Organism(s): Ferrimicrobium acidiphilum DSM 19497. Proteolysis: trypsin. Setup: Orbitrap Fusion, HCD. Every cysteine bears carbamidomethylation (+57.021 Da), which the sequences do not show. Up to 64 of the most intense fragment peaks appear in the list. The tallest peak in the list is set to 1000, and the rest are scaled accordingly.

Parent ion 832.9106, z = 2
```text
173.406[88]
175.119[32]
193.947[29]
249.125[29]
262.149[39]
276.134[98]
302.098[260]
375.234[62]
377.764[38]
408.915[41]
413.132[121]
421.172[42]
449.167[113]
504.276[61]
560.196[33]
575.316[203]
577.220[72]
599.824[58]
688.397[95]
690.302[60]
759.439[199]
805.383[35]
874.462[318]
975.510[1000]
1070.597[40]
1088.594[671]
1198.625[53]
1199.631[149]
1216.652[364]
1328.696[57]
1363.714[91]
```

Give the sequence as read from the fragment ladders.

Precursor m/z = 832.9106, charge = 2+, neutral mass = 1663.807 Da.

y series | from C-terminus | start H2O + H+ (19.018):
y1 175.119: +156.101 = R
y2 262.149: +87.030 = S
y3 375.234: +113.085 = L/I
y4 504.276: +129.042 = E
y5 575.316: +71.040 = A
y6 688.397: +113.081 = L/I
y7 759.439: +71.042 = A
y8 874.462: +115.023 = D
y9 975.510: +101.048 = T
y10 1088.594: +113.084 = L/I
y11 1216.652: +128.058 = Q
y12 1363.714: +147.062 = F
From the final y ion to the full peptide (MH+): 301.10 = maybe D + W; order not shown

b ions read from the N-terminal end; the starting point is a proton (1.007):
b 302.098: +301.091 = maybe D + W; order not shown
b 449.167: +147.069 = F
b 577.220: +128.053 = Q
b 690.302: +113.082 = L/I

Result: [301.091]FQLTDALAELSR, incomplete where a mass is shown. Mass does not tell L from I, so L stands for either.

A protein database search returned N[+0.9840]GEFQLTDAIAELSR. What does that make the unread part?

Gap 301.091 -> N[+0.9840]GE (301.091)
The peptide's calculated mass is 1663.805 Da.

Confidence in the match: highly likely, 95%
Fragment matches: 175.119 = y1 +R, 262.149 = y2 +S, 375.234 = y3 +L, 504.276 = y4 +E, 575.316 = y5 +A, 688.397 = y6 +I, 759.439 = y7 +A, 874.462 = y8 +D, 975.510 = y9 +T, 1088.594 = y10 +L, 1216.652 = y11 +Q, 1363.714 = y12 +F, 302.098 = b3 +N[+0.9840]GE, 449.167 = b4 +F, 577.220 = b5 +Q, 690.302 = b6 +L, 1199.631 = y11-NH3, 599.824 = y11-H2O++, 560.196 = b5-NH3, 421.172 = a4, 276.134 = internal-FQ